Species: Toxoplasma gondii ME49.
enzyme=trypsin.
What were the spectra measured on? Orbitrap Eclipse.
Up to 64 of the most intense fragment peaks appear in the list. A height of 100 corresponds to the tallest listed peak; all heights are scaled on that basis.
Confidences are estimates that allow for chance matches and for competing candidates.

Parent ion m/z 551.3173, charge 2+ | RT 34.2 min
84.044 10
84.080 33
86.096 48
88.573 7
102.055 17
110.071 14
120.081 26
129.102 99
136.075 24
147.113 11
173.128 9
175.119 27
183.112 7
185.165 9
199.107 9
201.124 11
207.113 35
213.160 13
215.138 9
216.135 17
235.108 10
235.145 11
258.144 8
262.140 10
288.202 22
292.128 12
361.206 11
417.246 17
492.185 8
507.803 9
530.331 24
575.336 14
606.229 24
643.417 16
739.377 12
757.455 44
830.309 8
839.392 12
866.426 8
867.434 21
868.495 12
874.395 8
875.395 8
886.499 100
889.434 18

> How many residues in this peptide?
The peptide is 9 residues long.

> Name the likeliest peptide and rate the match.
{"SKENLLEIR": "very high"}

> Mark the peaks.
[(175.12, "y1 +R"), (288.20, "y2 +I"), (417.25, "y3 +E"), (530.33, "y4 +L"), (643.42, "y5 +L"), (757.46, "y6 +N"), (886.50, "y7 +E"), (507.80, "y8^2+ +K"), (216.14, "b2 +SK"), (868.50, "y7-18"), (199.11, "b2-17"), (84.04, "imm. E-18"), (84.08, "imm. K-17"), (86.10, "imm. L/I"), (102.06, "imm. E")]

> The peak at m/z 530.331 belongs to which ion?
That's y4 at m/z 530.331, in other words the last 4 residues (LEIR), charge 1+.

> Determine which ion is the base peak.
m/z 886.499 is identified as y7, representing the last 7 residues (ENLLEIR), charge 1+.

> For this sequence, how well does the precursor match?
Error +1.0 ppm vs. calculated m/z 551.3168.